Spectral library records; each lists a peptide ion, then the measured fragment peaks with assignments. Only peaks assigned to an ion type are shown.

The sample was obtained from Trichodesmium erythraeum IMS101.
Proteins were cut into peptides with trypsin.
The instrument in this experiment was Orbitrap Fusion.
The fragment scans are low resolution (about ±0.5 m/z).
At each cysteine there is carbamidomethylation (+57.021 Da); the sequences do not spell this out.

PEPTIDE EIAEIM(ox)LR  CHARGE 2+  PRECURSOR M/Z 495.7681
175.17; 319 "y(1)"
215.14; 1000 "a(2)"
225.11; 98 "b(2)-H2O"
243.07; 122 "b(2)"
288.16; 193 "y(2)"
296.13; 96 "b(3)-H2O"
425.14; 81 "b(4)-H2O"
435.23; 373 "y(3)"
436.27; 129 "y(3) iso1"
548.30; 656 "y(4)"
549.28; 244 "y(4) iso1"
659.28; 87 "y(5)-H2O"
677.38; 252 "y(5)"
678.37; 107 "y(5) iso1"
748.38; 754 "y(6)"
749.37; 304 "y(6) iso1"
Assignment confidence: confident

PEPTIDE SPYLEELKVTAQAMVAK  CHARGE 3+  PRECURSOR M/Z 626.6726
129.12; 822 "y(1)-H2O"
136.04; 1000 "imm Y"
147.12; 409 "y(1)"
157.06; 676 "a(2)"
185.07; 518 "b(2)"
461.22; 376 "b(4)"
501.22; 393 "y(5)-H2O"
530.32; 410 "b(9) 2+"
590.26; 425 "b(5)"
718.34; 553 "y(7)"
819.40; 763 "y(8)"
820.40; 416 "y(8) iso1"
918.46; 488 "y(9)"
1046.48; 399 "y(10)"
Assignment confidence: confident

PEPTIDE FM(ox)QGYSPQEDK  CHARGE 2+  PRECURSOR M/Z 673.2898
136.03; 164 "imm Y"
262.18; 188 "y(2)"
295.17; 306 "b(2)"
391.18; 261 "y(3)"
616.31; 1000 "y(5)"
617.32; 229 "y(5) iso1"
703.30; 403 "y(6)"
866.44; 315 "y(7)"
923.44; 398 "y(8)"
1034.47; 924 "y(9)-NH3"
1051.56; 163 "y(9)"
Assignment confidence: confident